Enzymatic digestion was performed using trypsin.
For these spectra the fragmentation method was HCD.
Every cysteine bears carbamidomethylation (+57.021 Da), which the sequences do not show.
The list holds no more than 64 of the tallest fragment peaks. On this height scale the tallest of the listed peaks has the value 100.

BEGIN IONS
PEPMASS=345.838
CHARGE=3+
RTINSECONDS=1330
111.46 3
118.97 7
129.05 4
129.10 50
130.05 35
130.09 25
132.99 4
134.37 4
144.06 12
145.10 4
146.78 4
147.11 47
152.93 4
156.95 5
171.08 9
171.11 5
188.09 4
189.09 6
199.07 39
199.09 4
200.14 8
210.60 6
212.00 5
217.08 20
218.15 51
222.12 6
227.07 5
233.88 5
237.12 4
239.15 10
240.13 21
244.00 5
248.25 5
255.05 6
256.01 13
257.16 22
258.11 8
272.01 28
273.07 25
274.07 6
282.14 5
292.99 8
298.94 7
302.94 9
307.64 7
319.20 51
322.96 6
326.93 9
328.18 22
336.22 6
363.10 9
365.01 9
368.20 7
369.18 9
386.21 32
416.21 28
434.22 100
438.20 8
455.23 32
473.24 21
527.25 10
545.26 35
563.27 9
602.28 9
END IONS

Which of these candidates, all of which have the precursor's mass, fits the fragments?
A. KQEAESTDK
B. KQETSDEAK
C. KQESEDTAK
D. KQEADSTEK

Answer: C, KQESEDTAK. How many b and y ions does each candidate match? 3 for A, 4 for B, 10 for C and 3 for D.

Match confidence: confident, 99%
Marked peaks:
y1 147.11
y2 218.15
y3 319.20
y4 434.22
y5 563.27
b2 257.16
b3 386.21
b4 473.24
b4++ 237.12
b5 602.28
y1-H2O 129.10
y1-NH3 130.09
y2-H2O 200.14
y4-H2O 416.21
y5-H2O 545.26
b2-H2O 239.15
b2-NH3 240.13
b3-H2O 368.20
b3-NH3 369.18
b4-H2O 455.23
int. ES-CO 189.09
int. ES-H2O 199.07
int. ES 217.08
int. QE 258.11